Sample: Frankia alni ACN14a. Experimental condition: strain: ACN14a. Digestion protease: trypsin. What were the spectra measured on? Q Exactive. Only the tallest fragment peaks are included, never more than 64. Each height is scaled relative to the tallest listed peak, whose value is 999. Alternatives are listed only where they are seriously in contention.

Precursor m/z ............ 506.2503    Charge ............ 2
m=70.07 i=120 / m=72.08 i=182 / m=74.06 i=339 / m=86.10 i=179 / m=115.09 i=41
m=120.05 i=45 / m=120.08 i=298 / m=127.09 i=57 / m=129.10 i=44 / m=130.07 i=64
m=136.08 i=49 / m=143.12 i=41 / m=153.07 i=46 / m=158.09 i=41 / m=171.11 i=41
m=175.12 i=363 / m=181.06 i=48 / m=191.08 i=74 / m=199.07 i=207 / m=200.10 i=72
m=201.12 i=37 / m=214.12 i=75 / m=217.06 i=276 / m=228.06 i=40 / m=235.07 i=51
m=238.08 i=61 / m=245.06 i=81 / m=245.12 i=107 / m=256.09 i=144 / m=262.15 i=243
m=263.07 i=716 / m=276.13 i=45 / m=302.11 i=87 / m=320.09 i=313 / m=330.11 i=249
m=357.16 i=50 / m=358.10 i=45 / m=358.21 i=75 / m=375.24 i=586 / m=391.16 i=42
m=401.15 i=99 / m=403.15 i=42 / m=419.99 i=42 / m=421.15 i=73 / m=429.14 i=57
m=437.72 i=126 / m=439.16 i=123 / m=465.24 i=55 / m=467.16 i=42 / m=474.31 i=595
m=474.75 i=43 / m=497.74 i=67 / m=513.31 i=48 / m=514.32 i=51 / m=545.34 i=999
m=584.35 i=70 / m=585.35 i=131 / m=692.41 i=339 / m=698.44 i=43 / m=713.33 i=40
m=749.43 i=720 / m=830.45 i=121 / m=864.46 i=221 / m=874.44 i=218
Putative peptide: M[Oxidation]DGFAVLSR, 0.99
Molecular formula: C43H70N12O14S
Mass error: +0.5 ppm
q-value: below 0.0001
Protein: Two-component system response regulator (FRAAL6583, Q0RBI0)
Measured neutral mass: 1010.486 Da
Identified fragments:
| m/z | ion |
|---|---|
| 545.34 | y5 |
| 749.43 | y7 |
| 263.07 | b2 |
| 474.31 | y4 |
| 375.24 | y3 |
| 175.12 | y1 |
| 692.41 | y6 |
| 320.09 | b3 |
| 120.08 | F immonium |
| 262.15 | y2 |
| 864.46 | y8 |
| 199.07 | b2-64 |
| 72.08 | V immonium |
| 86.10 | L/I immonium |
| 256.09 | b3-64 |
| 439.16 | a4 |
| 245.12 | y2-17 |
| 245.06 | b2-18 |
| 358.21 | y3-17 |
| 497.74 | p-17(2+) |
| 235.07 | a2 |
| 120.05 | a1 |
| 276.13 | GFA internal |
| 391.16 | DGFA internal |
| 467.16 | b4 |
| 143.12 | AV-28 internal |
| 171.11 | AV internal |
| 158.09 | y1-17 |
| 201.12 | LS internal |